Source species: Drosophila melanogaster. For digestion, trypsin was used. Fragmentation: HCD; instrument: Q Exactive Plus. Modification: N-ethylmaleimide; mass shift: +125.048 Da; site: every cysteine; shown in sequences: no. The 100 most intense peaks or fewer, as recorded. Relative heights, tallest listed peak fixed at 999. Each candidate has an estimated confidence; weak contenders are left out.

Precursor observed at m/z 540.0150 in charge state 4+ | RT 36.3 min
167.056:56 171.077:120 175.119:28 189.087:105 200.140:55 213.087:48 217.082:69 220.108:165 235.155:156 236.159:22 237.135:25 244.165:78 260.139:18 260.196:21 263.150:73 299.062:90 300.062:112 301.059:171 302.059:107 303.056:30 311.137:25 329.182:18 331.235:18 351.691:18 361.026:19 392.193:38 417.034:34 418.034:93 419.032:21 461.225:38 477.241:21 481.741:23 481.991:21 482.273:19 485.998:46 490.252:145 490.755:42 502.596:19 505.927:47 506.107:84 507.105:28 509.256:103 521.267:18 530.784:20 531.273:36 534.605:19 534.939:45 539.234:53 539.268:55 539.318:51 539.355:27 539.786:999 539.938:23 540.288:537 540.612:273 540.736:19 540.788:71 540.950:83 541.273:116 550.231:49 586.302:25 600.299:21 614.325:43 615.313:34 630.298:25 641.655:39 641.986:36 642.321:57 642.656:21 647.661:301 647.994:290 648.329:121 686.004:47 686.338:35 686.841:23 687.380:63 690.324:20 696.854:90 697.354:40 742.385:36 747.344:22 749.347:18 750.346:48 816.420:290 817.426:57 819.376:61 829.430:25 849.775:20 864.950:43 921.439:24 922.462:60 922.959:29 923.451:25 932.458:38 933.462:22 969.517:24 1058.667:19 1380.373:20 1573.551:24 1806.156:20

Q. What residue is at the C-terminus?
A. K = lysine.

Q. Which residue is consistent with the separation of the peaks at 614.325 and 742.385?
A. The peaks are 128.060 apart, matching glutamine (Q) with residue mass 128.059.

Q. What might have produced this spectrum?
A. TDPDASKSEKENLQNQQPK
Confidence in the match: 0.99

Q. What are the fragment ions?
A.
- y2, 244.165
- y5, 614.325
- y6, 742.385
- y8, 969.517
- y14(2+), 829.430
- y15(2+), 864.950
- y16(2+), 922.462
- y16(3+), 615.313
- y17(3+), 647.661
- y17(4+), 485.998
- y18(3+), 686.004
- b2, 217.082
- y4-H2O, 482.273
- a2, 189.087
- y17(3+) 13C, 647.994
- y17(3+) 13C2, 648.329
- y18(3+) 13C, 686.338
- y16(2+) 13C, 922.959